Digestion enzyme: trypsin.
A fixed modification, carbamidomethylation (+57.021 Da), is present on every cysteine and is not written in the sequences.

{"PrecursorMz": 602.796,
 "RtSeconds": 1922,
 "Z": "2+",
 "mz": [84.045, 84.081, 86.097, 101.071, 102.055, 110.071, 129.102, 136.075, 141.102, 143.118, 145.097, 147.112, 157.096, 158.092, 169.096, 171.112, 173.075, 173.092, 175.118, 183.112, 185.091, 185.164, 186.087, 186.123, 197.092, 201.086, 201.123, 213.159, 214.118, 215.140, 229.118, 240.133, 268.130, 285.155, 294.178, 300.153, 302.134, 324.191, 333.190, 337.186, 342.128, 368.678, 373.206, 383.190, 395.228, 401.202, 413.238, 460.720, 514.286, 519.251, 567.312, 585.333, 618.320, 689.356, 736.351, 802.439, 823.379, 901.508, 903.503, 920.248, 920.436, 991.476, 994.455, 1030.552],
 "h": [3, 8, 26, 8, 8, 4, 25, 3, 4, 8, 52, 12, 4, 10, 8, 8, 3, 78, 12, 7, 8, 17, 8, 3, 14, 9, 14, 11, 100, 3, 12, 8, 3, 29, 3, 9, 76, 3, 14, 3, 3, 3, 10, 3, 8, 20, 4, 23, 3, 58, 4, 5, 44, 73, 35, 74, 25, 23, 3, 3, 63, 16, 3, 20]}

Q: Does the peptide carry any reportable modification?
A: None to report.

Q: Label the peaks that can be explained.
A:
ion	m/z
immonium E-H2O	84.05
immonium K-NH3	84.08
immonium E	102.06
y1-H2O	129.10
y1	147.11
a2	186.12
b2-NH3	197.09
b2	214.12
b3-NH3	268.13
b3	285.16
y2	294.18
int(PED)	342.13
y6(2+)	368.68
y3	395.23
y8(2+)	460.72
y6	736.35
y7	823.38
y8	920.44
y9	991.48

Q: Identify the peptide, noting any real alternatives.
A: VNAPSPEDTFK
Estimated confidence: 99%
Runners-up: none found
Likely interfering peptide: TAEVLAVGEGTR/2 at m/z 601.82, with b2 173.09, y1 175.12, b3 302.13, y3 333.19, b4 401.20, b5 514.29, y5 519.25, y6 618.32, y7 689.36, y8 802.44, y9 901.51, y10 1030.55